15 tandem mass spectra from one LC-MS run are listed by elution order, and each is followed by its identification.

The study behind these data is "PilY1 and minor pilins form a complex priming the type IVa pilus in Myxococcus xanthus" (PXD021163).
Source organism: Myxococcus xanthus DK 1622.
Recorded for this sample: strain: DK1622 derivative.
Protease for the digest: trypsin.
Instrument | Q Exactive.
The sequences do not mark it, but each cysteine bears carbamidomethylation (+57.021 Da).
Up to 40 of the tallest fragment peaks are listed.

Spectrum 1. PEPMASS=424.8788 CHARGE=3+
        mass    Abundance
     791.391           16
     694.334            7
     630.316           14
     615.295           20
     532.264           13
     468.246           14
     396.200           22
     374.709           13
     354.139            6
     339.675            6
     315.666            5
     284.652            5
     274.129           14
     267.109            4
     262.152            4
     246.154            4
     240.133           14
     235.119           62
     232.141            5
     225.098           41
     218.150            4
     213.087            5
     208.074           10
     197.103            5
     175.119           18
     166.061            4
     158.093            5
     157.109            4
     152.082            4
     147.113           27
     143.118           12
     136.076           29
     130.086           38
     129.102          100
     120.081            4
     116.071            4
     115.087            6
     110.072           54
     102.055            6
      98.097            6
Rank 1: SHEKPPESYAK
Confidence in the match: confident, 99%
Close rivals: none in contention
Calculated monoisotopic mass: 1271.6146 Da
Peak annotations: 147.113 [y1], 218.150 [y2], 468.246 [y4], 694.334 [y6], 791.391 [y7], 396.200 [y7++], 225.098 [b2], 354.139 [b3], 129.102 [y1-H2O], 130.086 [y1-NH3], 197.103 [a2], 267.109 [internal HE], 102.055 [imm(E)], 110.072 [imm(H)], 136.076 [imm(Y)]

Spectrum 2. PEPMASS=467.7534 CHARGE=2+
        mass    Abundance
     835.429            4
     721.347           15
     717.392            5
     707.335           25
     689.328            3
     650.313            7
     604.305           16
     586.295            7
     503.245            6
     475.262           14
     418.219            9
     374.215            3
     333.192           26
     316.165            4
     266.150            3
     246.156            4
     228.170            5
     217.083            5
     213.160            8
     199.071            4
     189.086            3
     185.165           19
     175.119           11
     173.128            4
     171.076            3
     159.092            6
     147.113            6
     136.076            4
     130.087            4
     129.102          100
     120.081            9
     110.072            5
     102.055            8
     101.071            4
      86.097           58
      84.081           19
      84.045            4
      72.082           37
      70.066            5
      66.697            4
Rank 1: VKGTTDWK
Confidence in the match: confident, 99%
Close rivals: none in contention
Calculated monoisotopic mass: 933.4920 Da
Peak annotations: 147.113 [y1], 333.192 [y2], 650.313 [y5], 707.335 [y6], 835.429 [y7], 418.219 [y7++], 228.170 [b2], 129.102 [y1-H2O], 130.087 [y1-NH3], 316.165 [y2-NH3], 689.328 [y6-H2O], 72.082 [imm(V)], 84.081 [imm(K-NH3)], 159.092 [imm(W)]

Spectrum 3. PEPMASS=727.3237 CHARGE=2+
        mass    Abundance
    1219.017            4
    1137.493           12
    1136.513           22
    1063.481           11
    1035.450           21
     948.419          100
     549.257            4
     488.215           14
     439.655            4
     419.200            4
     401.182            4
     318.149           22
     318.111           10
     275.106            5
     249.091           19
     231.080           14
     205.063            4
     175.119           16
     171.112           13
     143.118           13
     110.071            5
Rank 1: AVM(+15.99)TSPACATGTDR
Confidence in the match: fairly confident, 90%
Close rivals: none in contention
Calculated monoisotopic mass: 1452.6337 Da
Peak annotations: 175.119 [y1], 549.257 [y5], 948.419 [y9], 1035.450 [y10], 1136.513 [y11], 171.112 [b2], 318.149 [b3], 419.200 [b4], 401.182 [b4-H2O], 488.215 [b5-H2O], 143.118 [a2], 231.080 [internal M(+15.99)T-H2O], 249.091 [internal M(+15.99)T]

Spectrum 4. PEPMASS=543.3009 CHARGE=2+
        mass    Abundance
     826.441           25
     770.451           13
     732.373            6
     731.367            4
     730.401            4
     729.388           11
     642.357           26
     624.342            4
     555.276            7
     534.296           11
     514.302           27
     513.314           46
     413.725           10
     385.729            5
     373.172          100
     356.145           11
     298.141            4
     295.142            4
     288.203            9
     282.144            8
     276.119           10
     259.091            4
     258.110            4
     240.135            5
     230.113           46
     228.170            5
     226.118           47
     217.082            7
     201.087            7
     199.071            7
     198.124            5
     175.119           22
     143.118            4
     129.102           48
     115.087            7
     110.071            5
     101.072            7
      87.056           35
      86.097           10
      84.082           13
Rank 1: ESVKEPGIAR
Confidence in the match: confident, 99%
Close rivals: none in contention
Calculated monoisotopic mass: 1084.5877 Da
Peak annotations: 175.119 [y1], 513.314 [y5], 642.357 [y6], 770.451 [y7], 385.729 [y7++], 217.082 [b2], 624.342 [y6-H2O], 199.071 [b2-H2O], 298.141 [b3-H2O], 555.276 [b5-H2O], 534.296 [p-H2O++], 84.082 [imm(K-NH3)], 86.097 [imm(L/I)]

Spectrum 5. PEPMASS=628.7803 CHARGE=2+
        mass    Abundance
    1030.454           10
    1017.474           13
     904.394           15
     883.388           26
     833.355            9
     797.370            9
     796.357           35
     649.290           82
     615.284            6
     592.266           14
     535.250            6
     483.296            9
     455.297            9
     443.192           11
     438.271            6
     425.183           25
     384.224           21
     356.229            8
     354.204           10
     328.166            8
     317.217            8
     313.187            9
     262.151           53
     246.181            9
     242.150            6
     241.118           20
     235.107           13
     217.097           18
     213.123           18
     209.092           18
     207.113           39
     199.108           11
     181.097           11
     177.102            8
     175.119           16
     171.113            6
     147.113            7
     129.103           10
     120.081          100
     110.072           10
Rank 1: EPFSFGGTGDSR
Confidence in the match: confident, 99%
Close rivals: none in contention
Calculated monoisotopic mass: 1255.5469 Da
Peak annotations: 175.119 [y1], 262.151 [y2], 535.250 [y5], 592.266 [y6], 649.290 [y7], 796.357 [y8], 883.388 [y9], 1030.454 [y10], 209.092 [b2-H2O], 443.192 [b4-H2O], 199.108 [a2], 207.113 [internal FS-CO], 217.097 [internal FS-H2O], 235.107 [internal FS], 120.081 [imm(F)]

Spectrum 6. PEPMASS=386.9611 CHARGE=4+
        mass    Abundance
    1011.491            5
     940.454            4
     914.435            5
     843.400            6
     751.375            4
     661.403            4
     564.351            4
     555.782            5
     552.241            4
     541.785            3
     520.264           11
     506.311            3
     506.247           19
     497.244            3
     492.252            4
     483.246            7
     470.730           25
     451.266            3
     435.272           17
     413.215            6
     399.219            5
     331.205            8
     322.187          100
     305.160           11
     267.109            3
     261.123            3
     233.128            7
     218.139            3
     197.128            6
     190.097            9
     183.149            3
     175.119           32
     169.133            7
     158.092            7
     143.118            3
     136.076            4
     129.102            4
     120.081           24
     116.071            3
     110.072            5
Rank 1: VPYKHEGLDALFR
Confidence in the match: fairly confident, 90%
Close rivals: none in contention
Calculated monoisotopic mass: 1543.8147 Da
Peak annotations: 175.119 [y1], 322.187 [y2], 435.272 [y3], 218.139 [y3++], 506.311 [y4], 197.128 [b2], 520.264 [b9++], 555.782 [b10++], 158.092 [y1-NH3], 305.160 [y2-NH3], 169.133 [a2], 233.128 [internal PY-CO], 261.123 [internal PY], 267.109 [internal HE], 110.072 [imm(H)], 120.081 [imm(F)], 136.076 [imm(Y)]

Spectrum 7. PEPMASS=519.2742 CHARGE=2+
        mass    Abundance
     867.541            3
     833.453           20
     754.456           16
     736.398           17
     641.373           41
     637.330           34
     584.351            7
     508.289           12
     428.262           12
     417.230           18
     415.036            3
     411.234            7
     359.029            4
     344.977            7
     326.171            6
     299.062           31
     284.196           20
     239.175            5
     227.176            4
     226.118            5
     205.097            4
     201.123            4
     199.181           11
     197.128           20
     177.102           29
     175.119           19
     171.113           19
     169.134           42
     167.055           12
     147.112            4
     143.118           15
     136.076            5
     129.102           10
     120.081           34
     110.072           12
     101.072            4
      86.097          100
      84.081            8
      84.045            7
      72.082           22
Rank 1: GFPVEFSVR
Confidence in the match: confident, 99%
Close rivals: none in contention
Calculated monoisotopic mass: 1036.5342 Da
Peak annotations: 175.119 [y1], 508.289 [y4], 637.330 [y5], 736.398 [y6], 833.453 [y7], 417.230 [y7++], 205.097 [b2], 177.102 [a2], 326.171 [internal PVE], 72.082 [imm(V)], 84.045 [imm(E-H2O)], 120.081 [imm(F)]
Probable second peptide in the scan: GILLGGVPGVR, charge 2, m/z 519.33; its peaks: 171.113 [b2], 284.196 [b3], 428.262 [y4], 584.351 [y6], 641.373 [y7], 754.456 [y8], 867.541 [y9]

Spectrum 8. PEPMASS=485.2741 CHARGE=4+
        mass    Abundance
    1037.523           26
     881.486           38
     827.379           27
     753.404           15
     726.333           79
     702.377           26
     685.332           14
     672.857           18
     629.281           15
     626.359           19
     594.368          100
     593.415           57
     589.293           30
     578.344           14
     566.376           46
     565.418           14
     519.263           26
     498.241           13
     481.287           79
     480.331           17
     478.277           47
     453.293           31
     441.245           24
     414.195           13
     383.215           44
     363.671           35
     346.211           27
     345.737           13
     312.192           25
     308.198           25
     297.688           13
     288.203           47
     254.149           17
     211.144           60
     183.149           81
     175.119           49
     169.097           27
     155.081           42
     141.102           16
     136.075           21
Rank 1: GRPAVLPPLPLTPMDHAR
Confidence in the match: confident, 99%
Close rivals: none in contention
Calculated monoisotopic mass: 1937.0669 Da
Peak annotations: 175.119 [y1], 383.215 [y3], 498.241 [y4], 629.281 [y5], 726.333 [y6], 363.671 [y6++], 827.379 [y7], 414.195 [y7++], 1037.523 [y9], 519.263 [y9++], 672.857 [y12++], 481.287 [b5], 594.368 [b6], 297.688 [b6++], 346.211 [b7++], 453.293 [a5], 566.376 [a6], 141.102 [internal PA-CO], 169.097 [internal PA], 183.149 [internal LP-CO], 211.144 [internal LP], 308.198 [internal LPP], 312.192 [internal PLT]

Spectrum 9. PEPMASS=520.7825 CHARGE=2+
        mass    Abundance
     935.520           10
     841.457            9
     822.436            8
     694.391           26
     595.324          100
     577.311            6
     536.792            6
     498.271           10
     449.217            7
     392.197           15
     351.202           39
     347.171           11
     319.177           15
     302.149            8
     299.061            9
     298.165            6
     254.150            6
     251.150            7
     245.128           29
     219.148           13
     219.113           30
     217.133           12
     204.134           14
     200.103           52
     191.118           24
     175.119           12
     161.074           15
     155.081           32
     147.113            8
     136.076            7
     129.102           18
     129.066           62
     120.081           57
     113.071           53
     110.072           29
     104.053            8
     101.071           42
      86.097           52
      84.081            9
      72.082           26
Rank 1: GAAFVPFFGK
Confidence in the match: confident, 99%
Close rivals: none in contention
Calculated monoisotopic mass: 1039.5491 Da
Peak annotations: 147.113 [y1], 204.134 [y2], 351.202 [y3], 498.271 [y4], 595.324 [y5], 298.165 [y5++], 694.391 [y6], 841.457 [y7], 129.066 [b2], 200.103 [b3], 347.171 [b4], 129.102 [y1-H2O], 101.071 [a2], 319.177 [a4], 191.118 [internal AF-CO], 217.133 [internal PF-CO], 219.113 [internal AF], 245.128 [internal PF], 392.197 [internal PFF], 449.217 [internal PFFG], 72.082 [imm(V)], 84.081 [imm(K-NH3)], 120.081 [imm(F)]

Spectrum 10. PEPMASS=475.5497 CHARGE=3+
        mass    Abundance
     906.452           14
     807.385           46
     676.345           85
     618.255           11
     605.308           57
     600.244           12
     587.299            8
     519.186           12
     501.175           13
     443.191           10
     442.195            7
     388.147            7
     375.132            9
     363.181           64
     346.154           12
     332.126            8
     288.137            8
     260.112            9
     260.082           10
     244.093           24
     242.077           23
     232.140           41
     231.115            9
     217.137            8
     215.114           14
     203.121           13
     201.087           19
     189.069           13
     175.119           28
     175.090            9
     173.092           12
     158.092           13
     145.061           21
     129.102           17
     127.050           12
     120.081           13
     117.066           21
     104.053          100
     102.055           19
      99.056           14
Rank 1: GSDAGMVMAELMGR
Confidence in the match: confident, 99%
Close rivals: none in contention
Calculated monoisotopic mass: 1423.6258 Da
Peak annotations: 175.119 [y1], 232.140 [y2], 363.181 [y3], 605.308 [y5], 676.345 [y6], 807.385 [y7], 906.452 [y8], 145.061 [b2], 388.147 [b5], 519.186 [b6], 618.255 [b7], 158.092 [y1-NH3], 215.114 [y2-NH3], 346.154 [y3-NH3], 587.299 [y5-H2O], 127.050 [b2-H2O], 242.077 [b3-H2O], 501.175 [b6-H2O], 600.244 [b7-H2O], 117.066 [a2], 173.092 [internal AE-CO], 189.069 [internal GM], 201.087 [internal AE], 203.121 [internal MV-CO], 231.115 [internal MV], 244.093 [internal DAG], 288.137 [internal GMV], 332.126 [internal MAE], 375.132 [internal DAGM], 102.055 [imm(E)], 104.053 [imm(M)]

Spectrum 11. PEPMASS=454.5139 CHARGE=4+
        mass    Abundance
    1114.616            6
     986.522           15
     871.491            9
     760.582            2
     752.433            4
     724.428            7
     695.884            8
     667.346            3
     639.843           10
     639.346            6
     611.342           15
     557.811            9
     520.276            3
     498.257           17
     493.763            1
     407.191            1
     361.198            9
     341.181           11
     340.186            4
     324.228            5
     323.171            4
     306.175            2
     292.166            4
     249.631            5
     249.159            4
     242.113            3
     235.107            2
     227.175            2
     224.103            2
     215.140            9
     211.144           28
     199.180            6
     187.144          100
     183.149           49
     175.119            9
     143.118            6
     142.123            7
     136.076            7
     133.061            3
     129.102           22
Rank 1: TIPIIYKDFLLHWR
Confidence in the match: confident, 99%
Close rivals: none in contention
Calculated monoisotopic mass: 1814.0243 Da
Peak annotations: 175.119 [y1], 361.198 [y2], 498.257 [y3], 249.631 [y3++], 611.342 [y4], 306.175 [y4++], 724.428 [y5], 871.491 [y6], 986.522 [y7], 493.763 [y7++], 1114.616 [y8], 557.811 [y8++], 639.346 [y9++], 695.884 [y10++], 752.433 [y11++], 215.140 [b2], 187.144 [a2], 183.149 [internal IP-CO], 199.180 [internal II-CO], 211.144 [internal IP], 227.175 [internal II], 292.166 [internal YK], 324.228 [internal IPI], 407.191 [internal YKD], 520.276 [internal IYKD], 136.076 [imm(Y)]

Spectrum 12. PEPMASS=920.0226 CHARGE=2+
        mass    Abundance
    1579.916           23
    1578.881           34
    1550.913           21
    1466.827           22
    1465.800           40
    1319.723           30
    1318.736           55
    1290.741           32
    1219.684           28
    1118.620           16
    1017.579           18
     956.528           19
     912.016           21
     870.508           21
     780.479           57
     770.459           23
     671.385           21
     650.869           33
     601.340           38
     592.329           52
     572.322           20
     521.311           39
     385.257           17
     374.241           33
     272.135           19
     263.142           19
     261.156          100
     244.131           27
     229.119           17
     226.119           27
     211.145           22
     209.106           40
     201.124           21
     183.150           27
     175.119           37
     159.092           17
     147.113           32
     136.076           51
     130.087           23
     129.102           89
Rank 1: RLLTGESLFTTVFLNK
Confidence in the match: confident, 99%
Close rivals: none in contention
Calculated monoisotopic mass: 1838.0302 Da
Peak annotations: 147.113 [y1], 261.156 [y2], 374.241 [y3], 521.311 [y4], 870.508 [b8], 1017.579 [b9], 1118.620 [b10], 1219.684 [b11], 1318.736 [b12], 1465.800 [b13], 1578.881 [b14], 129.102 [y1-H2O], 130.087 [y1-NH3], 244.131 [y2-NH3], 601.340 [b11-H2O++], 650.869 [b12-H2O++], 1290.741 [a12], 201.124 [internal SL]

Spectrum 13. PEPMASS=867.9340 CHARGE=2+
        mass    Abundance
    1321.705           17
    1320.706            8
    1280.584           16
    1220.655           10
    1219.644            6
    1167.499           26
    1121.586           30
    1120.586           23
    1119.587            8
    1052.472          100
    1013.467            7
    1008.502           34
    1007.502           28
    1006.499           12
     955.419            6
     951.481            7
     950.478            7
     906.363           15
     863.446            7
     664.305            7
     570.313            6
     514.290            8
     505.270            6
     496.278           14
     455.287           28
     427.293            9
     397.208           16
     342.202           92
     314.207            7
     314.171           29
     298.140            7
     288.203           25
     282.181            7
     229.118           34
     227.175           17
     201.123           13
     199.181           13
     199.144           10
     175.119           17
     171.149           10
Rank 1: IDLLLDPGSFCELDK
Confidence in the match: confident, 99%
Close rivals: none in contention
Calculated monoisotopic mass: 1733.8546 Da
Peak annotations: 955.419 [y8], 1052.472 [y9], 1167.499 [y10], 1280.584 [y11], 229.118 [b2], 342.202 [b3], 455.287 [b4], 201.123 [a2], 314.207 [a3], 427.293 [a4], 199.181 [internal LL-CO], 227.175 [internal LL]

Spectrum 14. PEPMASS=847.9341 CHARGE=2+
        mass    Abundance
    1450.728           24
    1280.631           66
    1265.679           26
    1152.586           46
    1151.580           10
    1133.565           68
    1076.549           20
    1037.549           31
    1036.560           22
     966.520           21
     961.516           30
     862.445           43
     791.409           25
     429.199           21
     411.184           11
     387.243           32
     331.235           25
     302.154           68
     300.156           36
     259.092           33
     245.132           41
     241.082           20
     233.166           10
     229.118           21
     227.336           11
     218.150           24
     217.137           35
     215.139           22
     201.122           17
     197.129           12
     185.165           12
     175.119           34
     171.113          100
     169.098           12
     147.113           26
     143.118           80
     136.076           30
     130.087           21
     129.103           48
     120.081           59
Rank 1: MLGLFGDVATELCIR
Confidence in the match: confident, 99%
Close rivals: none in contention
Calculated monoisotopic mass: 1693.8531 Da
Peak annotations: 175.119 [y1], 791.409 [y6], 862.445 [y7], 961.516 [y8], 1076.549 [y9], 1133.565 [y10], 1280.631 [y11], 1450.728 [y13], 245.132 [b2], 302.154 [b3], 217.137 [a2], 120.081 [imm(F)]

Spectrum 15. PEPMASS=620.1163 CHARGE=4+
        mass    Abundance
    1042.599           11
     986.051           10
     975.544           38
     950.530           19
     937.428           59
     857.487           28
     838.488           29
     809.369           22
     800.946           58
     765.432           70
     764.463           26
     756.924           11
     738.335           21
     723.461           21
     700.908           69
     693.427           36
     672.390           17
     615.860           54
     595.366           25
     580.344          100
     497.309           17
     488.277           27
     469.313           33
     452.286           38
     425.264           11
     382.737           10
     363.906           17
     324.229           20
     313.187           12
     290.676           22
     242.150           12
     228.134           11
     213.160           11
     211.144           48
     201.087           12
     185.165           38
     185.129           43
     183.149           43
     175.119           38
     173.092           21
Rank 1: ALPLLQQLAEGLAAIHDKGIIHR
Confidence in the match: confident, 99%
Close rivals: none in contention
Calculated monoisotopic mass: 2476.4278 Da
Peak annotations: 175.119 [y1], 425.264 [y3], 595.366 [y5], 723.461 [y6], 838.488 [y7], 975.544 [y8], 488.277 [y8++], 580.344 [y10++], 615.860 [y11++], 672.390 [y12++], 700.908 [y13++], 765.432 [y14++], 800.946 [y15++], 857.487 [y16++], 185.129 [b2], 764.463 [b7], 756.924 [y14-NH3++], 173.092 [internal AE-CO], 183.149 [internal LP-CO], 201.087 [internal AE], 211.144 [internal LP], 242.150 [internal LQ], 313.187 [internal QLA], 324.229 [internal LPL], 452.286 [internal PLLQ], 693.427 [internal PLLQQL]
Probable second peptide in the scan: LVGGVAVINVGAATETEMK, charge 3, m/z 620.34; its peaks: 213.160 [b2], 497.309 [b6], 738.335 [y6], 809.369 [y7], 937.428 [y9]